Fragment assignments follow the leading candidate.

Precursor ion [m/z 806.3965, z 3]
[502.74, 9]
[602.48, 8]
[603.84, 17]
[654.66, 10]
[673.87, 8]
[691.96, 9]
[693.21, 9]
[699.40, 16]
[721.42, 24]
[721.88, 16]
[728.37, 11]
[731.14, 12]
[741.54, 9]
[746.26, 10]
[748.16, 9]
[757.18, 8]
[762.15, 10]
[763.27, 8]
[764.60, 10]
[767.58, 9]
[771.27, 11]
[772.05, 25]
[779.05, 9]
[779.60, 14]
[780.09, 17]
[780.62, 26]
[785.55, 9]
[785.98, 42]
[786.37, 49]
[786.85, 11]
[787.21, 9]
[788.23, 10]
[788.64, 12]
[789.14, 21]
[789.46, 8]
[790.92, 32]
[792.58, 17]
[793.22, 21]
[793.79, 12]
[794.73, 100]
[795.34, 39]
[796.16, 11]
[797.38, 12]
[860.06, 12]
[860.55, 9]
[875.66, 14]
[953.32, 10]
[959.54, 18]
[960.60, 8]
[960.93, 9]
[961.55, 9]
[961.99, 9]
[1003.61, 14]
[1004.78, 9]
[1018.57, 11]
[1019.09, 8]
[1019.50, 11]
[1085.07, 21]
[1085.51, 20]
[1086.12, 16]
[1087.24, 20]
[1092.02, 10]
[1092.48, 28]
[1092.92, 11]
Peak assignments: 654.66 y12++; 721.42 y6; 772.05 b14++; 875.66 y8
Assignment: KSFFDDSVPSTPAYPGNLFAEK (fairly confident)
Mods: none; Elemental formula: C112H161N25O35; Backbone bonds with an ion: 3 of 21; Stretches of unproven order: K1-S10, T11-Y14, P15-G16, N17-K22

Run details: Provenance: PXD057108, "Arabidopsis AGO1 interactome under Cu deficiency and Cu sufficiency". The sample originates from Arabidopsis thaliana. Sample conditions: strain: Col-0; material: seedlings; time: 12 days growth; extract: Strep-Tactin affinity purification of TST-AGO1 complexes. The peptides come from proteins digested with trypsin. Setup: Orbitrap Fusion, CID. The fragment scans are low resolution (about ±0.5 m/z).